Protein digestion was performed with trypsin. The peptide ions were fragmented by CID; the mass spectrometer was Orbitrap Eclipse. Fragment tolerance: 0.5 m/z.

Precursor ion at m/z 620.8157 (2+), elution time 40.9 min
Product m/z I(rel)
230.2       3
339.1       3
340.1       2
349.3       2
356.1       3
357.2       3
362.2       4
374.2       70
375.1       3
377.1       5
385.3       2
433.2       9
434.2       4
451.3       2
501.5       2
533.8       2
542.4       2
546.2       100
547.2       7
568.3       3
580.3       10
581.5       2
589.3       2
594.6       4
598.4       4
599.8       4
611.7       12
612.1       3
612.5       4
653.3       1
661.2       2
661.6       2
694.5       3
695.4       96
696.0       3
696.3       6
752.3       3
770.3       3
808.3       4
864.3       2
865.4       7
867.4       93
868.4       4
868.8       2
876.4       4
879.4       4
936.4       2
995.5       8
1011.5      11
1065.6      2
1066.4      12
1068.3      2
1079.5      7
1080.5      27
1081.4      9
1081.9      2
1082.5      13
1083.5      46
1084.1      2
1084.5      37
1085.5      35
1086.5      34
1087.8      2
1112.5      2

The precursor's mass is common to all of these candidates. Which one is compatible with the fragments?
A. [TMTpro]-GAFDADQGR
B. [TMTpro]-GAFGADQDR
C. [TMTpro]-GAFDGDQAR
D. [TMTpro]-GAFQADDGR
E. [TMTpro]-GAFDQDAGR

Select C ([TMTpro]-GAFDGDQAR). In terms of matched b and y ions, the counts are 9 for A, 7 for B, 13 for C, 7 for D and 9 for E.

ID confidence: near certain
Fragment ions: 546.2 (y5), 695.4 (b4), 867.4 (b6), 374.2 (y3), 1066.4 (b8), 611.7 (precursor-H2O(2+)), 580.3 (b3), 433.2 (b2), 995.5 (b7), 547.2 (y5 isotope), 362.2 (b1), 879.4 (y8), 868.4 (b6 isotope), 808.3 (y7), 356.1 (y3-H2O), 752.3 (b5), 375.1 (y3 isotope), 581.5 (b3 isotope)